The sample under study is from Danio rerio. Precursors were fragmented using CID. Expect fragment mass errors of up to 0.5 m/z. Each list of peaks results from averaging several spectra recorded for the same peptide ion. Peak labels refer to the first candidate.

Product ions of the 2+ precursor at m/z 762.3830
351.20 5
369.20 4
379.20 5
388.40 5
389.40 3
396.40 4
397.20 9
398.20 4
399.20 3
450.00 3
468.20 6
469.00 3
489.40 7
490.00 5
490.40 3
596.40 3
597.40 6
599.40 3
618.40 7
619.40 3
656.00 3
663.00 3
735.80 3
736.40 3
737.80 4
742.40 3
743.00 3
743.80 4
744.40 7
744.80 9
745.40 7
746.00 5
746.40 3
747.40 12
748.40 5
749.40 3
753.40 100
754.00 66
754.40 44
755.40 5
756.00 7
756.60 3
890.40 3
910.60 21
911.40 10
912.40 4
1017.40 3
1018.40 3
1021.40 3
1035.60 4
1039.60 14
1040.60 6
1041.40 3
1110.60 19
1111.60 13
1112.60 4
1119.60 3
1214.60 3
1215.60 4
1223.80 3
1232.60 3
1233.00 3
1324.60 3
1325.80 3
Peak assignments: 388.40: y3, 489.40: y4, 618.40: y5, 747.40: y6, 910.60: y7, 1039.60: y8, 1110.60: y9, 1223.80: y10, 663.00: y11++, 1035.60: b9, 396.40: b4-H2O, 397.20: b4-NH3, 596.40: b6-H2O, 597.40: b6-NH3, 1119.60: b10-NH3, 1232.60: b11-NH3, 753.40: prec-H2O++, 619.40: y5 iso1, 748.40: y6 iso1, 911.40: y7 iso1, 1040.60: y8 iso1, 1111.60: y9 iso1
Sequence: QATIAEYEETIQK (99%)
PTMs: none
Molecular formula: C66H106N16O25
Calculated monoisotopic mass: 1522.7515 Da
Share of listed intensity explained: 50%
Order not fixed by the main ion series: Q1-A2, I11-K13